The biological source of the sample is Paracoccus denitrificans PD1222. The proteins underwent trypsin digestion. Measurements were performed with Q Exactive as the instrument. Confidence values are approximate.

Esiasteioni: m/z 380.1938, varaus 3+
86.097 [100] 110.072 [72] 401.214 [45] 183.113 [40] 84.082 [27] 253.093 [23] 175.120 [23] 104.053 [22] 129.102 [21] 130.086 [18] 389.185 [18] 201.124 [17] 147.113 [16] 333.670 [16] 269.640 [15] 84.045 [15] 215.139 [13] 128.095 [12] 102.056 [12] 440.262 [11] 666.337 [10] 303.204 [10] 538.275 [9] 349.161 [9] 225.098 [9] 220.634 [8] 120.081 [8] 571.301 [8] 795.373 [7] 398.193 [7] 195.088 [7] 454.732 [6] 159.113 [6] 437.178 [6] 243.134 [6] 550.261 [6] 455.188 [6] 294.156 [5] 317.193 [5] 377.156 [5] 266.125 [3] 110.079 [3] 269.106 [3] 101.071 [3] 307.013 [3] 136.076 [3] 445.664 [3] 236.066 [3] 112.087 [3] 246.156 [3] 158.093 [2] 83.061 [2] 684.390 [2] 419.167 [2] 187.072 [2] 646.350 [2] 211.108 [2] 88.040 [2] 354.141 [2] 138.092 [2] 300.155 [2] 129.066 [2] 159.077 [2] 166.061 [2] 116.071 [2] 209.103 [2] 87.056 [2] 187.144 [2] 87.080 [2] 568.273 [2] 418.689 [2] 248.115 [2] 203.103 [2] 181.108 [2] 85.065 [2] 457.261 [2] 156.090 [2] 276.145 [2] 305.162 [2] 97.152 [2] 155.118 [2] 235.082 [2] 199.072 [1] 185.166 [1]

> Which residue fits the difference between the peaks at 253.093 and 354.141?
The gap amounts to 101.048; the matching residue is threonine (T) at residue mass 101.048.

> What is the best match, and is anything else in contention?
DHTTIMHGVK, probability 0.99

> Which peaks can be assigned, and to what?
y(1) (147.113), y(3) (303.204), y(4) (440.262), y(4)²⁺ (220.634), y(5) (571.301), y(6) (684.390), b(2) (253.093), b(3) (354.141), b(4) (455.188), b(5) (568.273), b(7)²⁺ (418.689), y(1)-H2O (129.102), y(1)-NH3 (130.086), b(2)-H2O (235.082), b(4)-H2O (437.178), b(5)-H2O (550.261), a(1) (88.040), a(2) (225.098), TI-CO internal (187.144), HG internal (195.088), TT internal (203.103), TI internal (215.139), MH internal (269.106), HGV internal (294.156), immonium K-NH3 (84.082), immonium L/I (86.097), immonium M (104.053), immonium H (110.072)

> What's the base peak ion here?
The signal at m/z 86.097 corresponds to immonium L/I, namely the immonium ion of leucine or isoleucine.

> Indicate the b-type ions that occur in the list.
b2, b3, b4, b5 and b7.